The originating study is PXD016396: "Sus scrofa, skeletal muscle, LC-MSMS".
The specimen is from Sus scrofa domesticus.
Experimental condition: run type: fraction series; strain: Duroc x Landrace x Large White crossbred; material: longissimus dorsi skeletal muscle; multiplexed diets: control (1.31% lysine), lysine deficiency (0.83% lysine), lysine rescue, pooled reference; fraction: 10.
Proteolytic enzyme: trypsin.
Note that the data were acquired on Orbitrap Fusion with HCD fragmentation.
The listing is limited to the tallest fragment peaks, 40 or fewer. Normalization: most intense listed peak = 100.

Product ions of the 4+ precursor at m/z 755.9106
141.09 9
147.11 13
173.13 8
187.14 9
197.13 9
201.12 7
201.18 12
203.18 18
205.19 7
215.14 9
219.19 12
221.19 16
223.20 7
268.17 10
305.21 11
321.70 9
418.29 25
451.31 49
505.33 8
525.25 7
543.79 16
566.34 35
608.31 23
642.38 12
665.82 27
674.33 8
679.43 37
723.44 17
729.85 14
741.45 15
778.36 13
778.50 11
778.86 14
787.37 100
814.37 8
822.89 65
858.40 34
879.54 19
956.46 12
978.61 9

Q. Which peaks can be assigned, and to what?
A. y1 451.31, y2 566.34, y3 679.43, y4 778.50, y5 879.54, y6 978.61, b1 418.29, b2 505.33, b3 642.38, b3(2+) 321.70, b4 741.45, b7(2+) 543.79, b8(2+) 608.31, b9(2+) 665.82, b10(2+) 729.85, b11(2+) 787.37, b12(2+) 822.89, b13(2+) 858.40, b4-18 723.44, b11-18(2+) 778.36, b11-17(2+) 778.86, b12-17(2+) 814.37, b15-18(2+) 956.46, VT-28 internal 173.13, LT-28 internal 187.14, LT-18 internal 197.13, VT internal 201.12, LT internal 215.14

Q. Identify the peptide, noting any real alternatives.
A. (itraq8)-LSHVTEDEDQDAALTIVTVLDK(itraq8)
Estimated probability: 0.99

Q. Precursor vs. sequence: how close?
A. Theory gives m/z 755.9116; the error is then -1.4 ppm.

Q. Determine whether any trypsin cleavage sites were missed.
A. There are none.

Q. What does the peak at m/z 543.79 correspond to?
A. For m/z 543.79, the assignment is b7(2+): the first 7 residues (LSHVTED), charge 2+.